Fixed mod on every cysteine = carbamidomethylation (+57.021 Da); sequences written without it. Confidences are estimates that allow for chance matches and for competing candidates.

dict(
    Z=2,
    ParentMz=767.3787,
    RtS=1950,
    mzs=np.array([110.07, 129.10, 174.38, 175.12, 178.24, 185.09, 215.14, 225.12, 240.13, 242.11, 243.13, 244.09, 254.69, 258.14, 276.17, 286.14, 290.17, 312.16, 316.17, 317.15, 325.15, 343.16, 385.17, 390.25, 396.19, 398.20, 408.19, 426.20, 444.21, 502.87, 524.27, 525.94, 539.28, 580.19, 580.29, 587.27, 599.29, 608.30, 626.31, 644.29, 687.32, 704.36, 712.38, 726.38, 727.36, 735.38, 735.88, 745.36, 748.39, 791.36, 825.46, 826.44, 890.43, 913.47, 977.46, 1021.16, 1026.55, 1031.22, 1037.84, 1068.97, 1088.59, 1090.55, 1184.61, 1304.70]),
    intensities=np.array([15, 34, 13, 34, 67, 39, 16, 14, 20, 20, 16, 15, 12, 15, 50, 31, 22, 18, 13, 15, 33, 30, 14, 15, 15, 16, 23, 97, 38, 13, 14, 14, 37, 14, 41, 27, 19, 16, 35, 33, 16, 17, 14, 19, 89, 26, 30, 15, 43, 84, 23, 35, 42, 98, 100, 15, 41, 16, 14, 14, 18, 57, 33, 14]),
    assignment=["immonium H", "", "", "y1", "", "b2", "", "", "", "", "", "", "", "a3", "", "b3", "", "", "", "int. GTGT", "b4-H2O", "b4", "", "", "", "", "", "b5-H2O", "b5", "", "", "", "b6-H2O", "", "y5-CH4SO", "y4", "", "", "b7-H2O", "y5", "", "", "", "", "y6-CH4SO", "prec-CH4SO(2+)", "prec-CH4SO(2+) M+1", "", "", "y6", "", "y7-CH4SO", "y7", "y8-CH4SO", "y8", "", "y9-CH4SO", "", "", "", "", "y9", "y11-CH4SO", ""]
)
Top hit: (+26.02)-TGTGTLSVFGHQM(+15.99)R
Probability correct: 80%
Close rivals: none

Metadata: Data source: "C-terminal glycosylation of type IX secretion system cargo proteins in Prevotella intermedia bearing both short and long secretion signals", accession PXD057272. Material from Prevotella intermedia ATCC 25611 = DSM 20706 was analysed. Sample conditions: strain: ATCC 25611; medium: brain-heart infusion and tryptic soy broth with hemin, vitamin K and cysteine; time: 24 h growth. Proteolysis was carried out with trypsin. What were the spectra measured on? Orbitrap Fusion Lumos.